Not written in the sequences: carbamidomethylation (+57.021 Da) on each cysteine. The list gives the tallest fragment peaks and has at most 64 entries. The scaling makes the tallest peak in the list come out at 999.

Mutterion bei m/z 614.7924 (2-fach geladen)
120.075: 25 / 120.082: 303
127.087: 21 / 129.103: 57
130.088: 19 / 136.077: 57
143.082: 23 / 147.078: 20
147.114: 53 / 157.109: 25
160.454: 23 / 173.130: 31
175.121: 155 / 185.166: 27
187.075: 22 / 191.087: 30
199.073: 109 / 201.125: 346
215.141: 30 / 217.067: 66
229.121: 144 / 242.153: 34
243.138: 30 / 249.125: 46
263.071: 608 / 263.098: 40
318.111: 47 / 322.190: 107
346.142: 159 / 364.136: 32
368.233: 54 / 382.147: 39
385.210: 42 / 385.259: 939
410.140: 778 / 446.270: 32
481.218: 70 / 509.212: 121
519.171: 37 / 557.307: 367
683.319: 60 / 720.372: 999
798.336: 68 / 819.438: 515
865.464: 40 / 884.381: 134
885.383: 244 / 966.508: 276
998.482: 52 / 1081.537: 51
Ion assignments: 120.08 F immonium | 136.08 Y immonium | 157.11 y(1)-H2O+ | 175.12 y(1)+ | 199.07 b(2)-CH4SO+ | 263.07 b(2)+ | 346.14 b(3)-CH4SO+ | 368.23 y(3)-NH3+ | 382.15 a(3)+ | 385.26 y(3)+ | 410.14 b(3)+ | 509.21 b(4)+ | 557.31 y(5)+ | 720.37 y(6)+ | 819.44 y(7)+ | 966.51 y(8)+ | 1081.54 y(9)+
Rank 1: M[+15.9949]DFVYGDPIR
Posterior probability: 99%
Modifications: oxidation on M1; Elemental formula: C55H81N13O17S; Source protein: RING finger protein 11 (RNF11, Q9Y3C5); Location: 104-113; Measured neutral mass: 1227.570 Da; Order not fixed by the main ion series: G6-D7, P8-I9

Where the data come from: The biological source of the sample is Homo sapiens. Fragmentation type: HCD.